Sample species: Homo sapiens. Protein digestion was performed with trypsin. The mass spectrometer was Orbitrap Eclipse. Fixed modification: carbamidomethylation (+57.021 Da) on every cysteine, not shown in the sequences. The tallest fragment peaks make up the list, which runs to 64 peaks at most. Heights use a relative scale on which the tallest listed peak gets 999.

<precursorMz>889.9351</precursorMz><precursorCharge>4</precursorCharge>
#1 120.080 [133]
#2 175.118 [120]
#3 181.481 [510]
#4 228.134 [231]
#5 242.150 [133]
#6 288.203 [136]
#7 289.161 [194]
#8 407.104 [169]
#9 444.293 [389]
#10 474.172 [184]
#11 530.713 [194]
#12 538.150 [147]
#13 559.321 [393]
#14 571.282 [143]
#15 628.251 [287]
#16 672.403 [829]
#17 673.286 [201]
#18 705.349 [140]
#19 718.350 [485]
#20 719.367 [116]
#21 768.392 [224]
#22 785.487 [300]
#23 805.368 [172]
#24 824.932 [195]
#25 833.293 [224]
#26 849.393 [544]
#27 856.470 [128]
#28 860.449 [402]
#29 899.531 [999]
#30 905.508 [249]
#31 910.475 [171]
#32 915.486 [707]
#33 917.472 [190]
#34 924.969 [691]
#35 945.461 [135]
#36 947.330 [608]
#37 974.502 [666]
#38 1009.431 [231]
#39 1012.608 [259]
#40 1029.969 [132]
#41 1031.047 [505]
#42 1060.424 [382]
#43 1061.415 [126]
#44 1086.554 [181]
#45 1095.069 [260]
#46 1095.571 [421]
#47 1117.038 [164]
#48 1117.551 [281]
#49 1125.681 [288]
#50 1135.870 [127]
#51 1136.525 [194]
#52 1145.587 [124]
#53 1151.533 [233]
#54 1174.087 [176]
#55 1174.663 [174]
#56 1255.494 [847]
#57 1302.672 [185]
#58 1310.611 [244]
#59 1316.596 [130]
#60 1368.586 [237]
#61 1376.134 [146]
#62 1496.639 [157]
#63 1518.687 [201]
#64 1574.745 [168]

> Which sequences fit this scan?
#1 RGEDLFMCMDIQLVEALCGFQKPISTLDNR 99%

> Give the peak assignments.
175.12 [y1 +R]; 289.16 [y2 +N]; 705.35 [y6]; 915.49 [y8 +PI]; 768.39 [y13++]; 824.93 [y14++ +L]; 860.45 [y15++ +A]; 924.97 [y16++ +E]; 974.50 [y17++ +V]; 1031.05 [y18++ +L]; 1095.07 [y19++ +Q]; 571.28 [b5]; 718.35 [b6 +F]; 849.39 [b7 +M]; 1009.43 [b8 +C]; 1255.49 [b10 +MD]; 628.25 [b10++]; 1368.59 [b11 +I]; 1496.64 [b12 +Q]; 805.37 [b13++ +L]; 1086.55 [y19-NH3++]; 242.15 [internal-IQ]; 407.10 [internal-CMD]; 538.15 [internal-MCMD]; 120.08 [immonium F]; 1095.57 [y19++ iso1]

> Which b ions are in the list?
b5, b6, b7, b8, b10, b11, b12 and b13.